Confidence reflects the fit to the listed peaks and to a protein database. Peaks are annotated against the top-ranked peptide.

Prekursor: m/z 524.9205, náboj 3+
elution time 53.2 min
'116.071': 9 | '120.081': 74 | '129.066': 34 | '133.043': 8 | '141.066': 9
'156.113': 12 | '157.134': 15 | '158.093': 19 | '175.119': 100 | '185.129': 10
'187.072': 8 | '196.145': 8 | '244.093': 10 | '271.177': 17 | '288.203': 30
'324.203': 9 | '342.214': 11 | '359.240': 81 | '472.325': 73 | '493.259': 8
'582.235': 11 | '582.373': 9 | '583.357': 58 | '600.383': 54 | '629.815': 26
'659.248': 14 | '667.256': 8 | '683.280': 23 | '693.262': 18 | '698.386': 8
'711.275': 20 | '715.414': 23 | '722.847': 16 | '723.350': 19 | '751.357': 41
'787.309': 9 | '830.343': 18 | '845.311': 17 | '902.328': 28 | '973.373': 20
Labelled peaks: no assignments
Rank 1: unknown

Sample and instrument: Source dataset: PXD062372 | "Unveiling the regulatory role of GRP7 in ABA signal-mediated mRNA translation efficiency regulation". Species sampled: Arabidopsis thaliana. Experimental condition: material: seedlings, 3 days old; strain: Col-0; genotype: pACTIN2::FLAG-eL18y transgenic; extract: anti-FLAG immunoprecipitate; method: in-gel digest, nanoLC-MS/MS Q Exactive. The proteins had been digested by trypsin. Method used for fragmentation: HCD.